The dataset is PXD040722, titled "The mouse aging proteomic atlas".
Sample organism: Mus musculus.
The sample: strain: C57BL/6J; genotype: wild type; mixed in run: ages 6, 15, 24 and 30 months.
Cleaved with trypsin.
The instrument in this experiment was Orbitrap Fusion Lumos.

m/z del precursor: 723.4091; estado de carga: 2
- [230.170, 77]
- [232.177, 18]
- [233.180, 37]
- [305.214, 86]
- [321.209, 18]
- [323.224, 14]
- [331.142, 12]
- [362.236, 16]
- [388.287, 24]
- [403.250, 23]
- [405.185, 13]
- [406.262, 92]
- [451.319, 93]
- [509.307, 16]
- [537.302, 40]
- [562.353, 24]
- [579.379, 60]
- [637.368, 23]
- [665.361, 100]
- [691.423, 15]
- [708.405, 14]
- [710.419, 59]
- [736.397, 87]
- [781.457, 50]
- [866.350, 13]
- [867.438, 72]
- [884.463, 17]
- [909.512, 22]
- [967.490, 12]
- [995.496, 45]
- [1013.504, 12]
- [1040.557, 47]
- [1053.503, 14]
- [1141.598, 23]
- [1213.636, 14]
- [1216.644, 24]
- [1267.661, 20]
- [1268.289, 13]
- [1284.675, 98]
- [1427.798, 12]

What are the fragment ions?
451.319 (y1 +K[TMTpro]), 579.379 (y2 +Q), 710.419 (y3 +M), 781.457 (y4 +A), 909.512 (y5 +Q), 1040.557 (y6 +M), 406.262 (b1 +[TMTpro]-T), 537.302 (b2 +M), 665.361 (b3 +Q), 736.397 (b4 +A), 867.438 (b5 +M), 995.496 (b6 +Q), 562.353 (y2-NH3), 509.307 (a2), 637.368 (a3), 708.405 (a4), 331.142 (internal-MQA), 305.214 (intact tag)

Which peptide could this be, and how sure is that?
{"[TMTpro]-TMQAMQK[TMTpro]": "99%"}

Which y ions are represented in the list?
y1, y2, y3, y4, y5 and y6.

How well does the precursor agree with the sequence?
Error +0.6 ppm vs. calculated m/z 723.4086.